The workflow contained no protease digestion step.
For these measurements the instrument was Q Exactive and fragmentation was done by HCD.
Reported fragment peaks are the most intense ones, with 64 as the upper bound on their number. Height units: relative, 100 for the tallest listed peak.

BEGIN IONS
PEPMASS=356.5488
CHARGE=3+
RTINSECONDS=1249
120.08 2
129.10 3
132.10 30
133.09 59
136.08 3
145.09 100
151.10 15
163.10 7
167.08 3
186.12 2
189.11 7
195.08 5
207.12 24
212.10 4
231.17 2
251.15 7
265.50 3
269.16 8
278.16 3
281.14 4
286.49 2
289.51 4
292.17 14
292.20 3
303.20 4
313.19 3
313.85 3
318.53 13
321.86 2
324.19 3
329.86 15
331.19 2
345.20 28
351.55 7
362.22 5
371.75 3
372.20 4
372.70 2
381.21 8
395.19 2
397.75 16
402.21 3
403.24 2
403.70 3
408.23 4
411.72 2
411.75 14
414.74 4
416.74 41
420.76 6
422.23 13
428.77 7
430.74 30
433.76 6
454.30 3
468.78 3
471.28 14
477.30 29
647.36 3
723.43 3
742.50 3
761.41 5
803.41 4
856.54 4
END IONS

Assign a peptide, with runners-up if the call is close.
NPNLRKNVL
Match confidence: 0.99

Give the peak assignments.
m/z 132.10: y1
m/z 231.17: y2
m/z 742.50: y6
m/z 371.75: y6^2
m/z 856.54: y7
m/z 428.77: y7^2
m/z 477.30: y8^2
m/z 318.53: y8^3
m/z 212.10: b2
m/z 723.43: b6
m/z 362.22: b6^2
m/z 468.78: y8-17^2
m/z 195.08: b2-17